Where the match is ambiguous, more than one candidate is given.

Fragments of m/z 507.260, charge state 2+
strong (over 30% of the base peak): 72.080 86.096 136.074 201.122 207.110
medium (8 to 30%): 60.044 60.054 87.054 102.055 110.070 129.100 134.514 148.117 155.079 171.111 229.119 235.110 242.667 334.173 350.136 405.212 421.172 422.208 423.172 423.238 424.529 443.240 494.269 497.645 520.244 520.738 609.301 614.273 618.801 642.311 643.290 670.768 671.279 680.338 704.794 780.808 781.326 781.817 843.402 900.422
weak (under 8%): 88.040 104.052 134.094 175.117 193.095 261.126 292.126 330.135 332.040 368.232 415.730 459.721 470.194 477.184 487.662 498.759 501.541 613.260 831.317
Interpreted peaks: immonium L/I (86.096); immonium D (88.040); immonium Y (136.074); b2 (171.111); y1 (175.117); b3 (334.173); internal-YAD (350.136); b4 (405.212); internal-YADA (421.172); y7^2 (422.208); y3 (423.238); y4 (494.269); b5 (520.244); y5 (609.301); y6 (680.338); y7 (843.402); y8 (900.422)
Peptide matches:
#1 LGYADATFR [confident]
Formula: C46H68N12O14; Share of listed intensity explained: 42%; Backbone bonds with an ion: 7 of 8; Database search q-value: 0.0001; Source protein: Translation initiation factor 2 subunit gamma (eif2G, I3R625); Organism: Haloferax mediterranei; Neutral mass: 1012.505 Da; Stretches of unproven order: T7-F8

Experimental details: The sample was obtained from Haloferax mediterranei ATCC 33500. Recorded for this sample: strain: R-4 (ATCC 33500); material: membrane fraction (detergent micelles); genotype: wild type; treatment: anaerobic with 50 mM nitrate (denitrifying); time: 6 days anaerobic incubation; medium: 20% salt water with 0.5% yeast extract; extract: Triton X-100 solubilised membrane proteins; method: reversed-phase peptide LC, positive ESI QTOF, Auto MS/MS. The proteins were cleaved with trypsin. The method of fragmentation was CID.